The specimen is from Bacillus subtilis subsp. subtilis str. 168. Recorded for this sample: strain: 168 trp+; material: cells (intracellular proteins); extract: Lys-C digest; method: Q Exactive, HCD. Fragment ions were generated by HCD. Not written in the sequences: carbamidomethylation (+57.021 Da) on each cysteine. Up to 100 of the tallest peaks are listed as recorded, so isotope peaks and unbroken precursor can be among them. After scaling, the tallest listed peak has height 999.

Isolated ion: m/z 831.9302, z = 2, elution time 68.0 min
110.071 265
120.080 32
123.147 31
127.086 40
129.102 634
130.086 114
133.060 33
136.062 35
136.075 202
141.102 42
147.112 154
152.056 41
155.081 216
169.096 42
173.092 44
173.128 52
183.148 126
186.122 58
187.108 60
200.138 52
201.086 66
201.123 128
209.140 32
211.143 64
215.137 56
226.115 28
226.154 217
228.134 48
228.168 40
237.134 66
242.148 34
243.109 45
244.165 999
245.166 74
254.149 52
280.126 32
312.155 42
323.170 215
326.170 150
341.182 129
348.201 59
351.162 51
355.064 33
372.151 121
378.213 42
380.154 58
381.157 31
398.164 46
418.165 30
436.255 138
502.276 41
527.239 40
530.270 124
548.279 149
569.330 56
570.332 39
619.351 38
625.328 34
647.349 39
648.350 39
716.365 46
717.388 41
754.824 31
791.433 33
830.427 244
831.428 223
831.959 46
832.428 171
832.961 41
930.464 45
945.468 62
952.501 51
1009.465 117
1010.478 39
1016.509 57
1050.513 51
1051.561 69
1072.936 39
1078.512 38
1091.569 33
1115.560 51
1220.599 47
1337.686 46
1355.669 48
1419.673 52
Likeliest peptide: EAPIHVSNVM(ox)PLDPK, high
Formula: C73H119N19O23S; Calculated mass: 1661.8447 Da; Precursor mass error: +0.7 ppm; Bond coverage: 7 of 14; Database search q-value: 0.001; From protein: Large ribosomal subunit protein uL24 (rplX, P0CI78); Residues: 60-74; Observed mass: 1661.846 Da
Annotation: 244.17 y2, 129.10 y1-H2O, 110.07 H immonium, 226.15 y2-H2O, 147.11 y1, 326.17 internal PLD, 548.28 b5, 341.18 y3-H2O, 530.27 b5-H2O, 130.09 y1-NH3, 245.17 y2 13C, 201.09 b2, 348.20 internal PIH, 1016.51 y9, 569.33 y5, 1419.67 b13, 952.50 y9-CH4SO, 1115.56 y10, 716.37 y6, 930.46 b9-NH3, 173.09 a2, 570.33 y5 13C, 647.35 b6, 619.35 a6, 280.13 b3-H2O